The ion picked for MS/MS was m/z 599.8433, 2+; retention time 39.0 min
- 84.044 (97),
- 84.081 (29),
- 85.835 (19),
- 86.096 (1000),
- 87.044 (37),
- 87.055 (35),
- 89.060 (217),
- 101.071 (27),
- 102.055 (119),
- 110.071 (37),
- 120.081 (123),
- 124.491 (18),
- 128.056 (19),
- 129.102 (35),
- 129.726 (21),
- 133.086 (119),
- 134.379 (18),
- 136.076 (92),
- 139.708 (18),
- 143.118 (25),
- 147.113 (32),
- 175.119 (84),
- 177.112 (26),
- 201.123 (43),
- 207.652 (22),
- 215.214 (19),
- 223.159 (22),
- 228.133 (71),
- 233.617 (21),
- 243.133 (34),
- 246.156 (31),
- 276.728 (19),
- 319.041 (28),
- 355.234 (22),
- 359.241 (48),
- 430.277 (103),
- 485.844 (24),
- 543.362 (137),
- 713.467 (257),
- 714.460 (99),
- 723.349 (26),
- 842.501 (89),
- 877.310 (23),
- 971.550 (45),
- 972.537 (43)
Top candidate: GGLEEGLLALAR
Reliability: firm, 99%
Calculated monoisotopic mass: 1197.6717 Da; Mass error: +0.3 ppm; Matched intensity: 63%; Cleavages seen: 8 of 11; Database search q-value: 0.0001; Protein match: DNA polymerase I (polA, A0AAE7P5C0); Neutral mass: 1197.672 Da
Matched peaks:
ion	m/z
y(1)	175.119
y(2)	246.156
y(3)	359.241
y(4)	430.277
y(5)	543.362
y(7)	713.467
y(8)	842.501
y(9)	971.550
b(3)	228.133
a(2)	87.055
internal LE	243.133
internal GLLA	355.234
Imm-E-18	84.044
Imm-L/I	86.096
Imm-E	102.055

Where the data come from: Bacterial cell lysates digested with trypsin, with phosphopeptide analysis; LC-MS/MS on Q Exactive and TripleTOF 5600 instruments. Experimental condition: organism: Helicobacter pylori. Protease used: trypsin.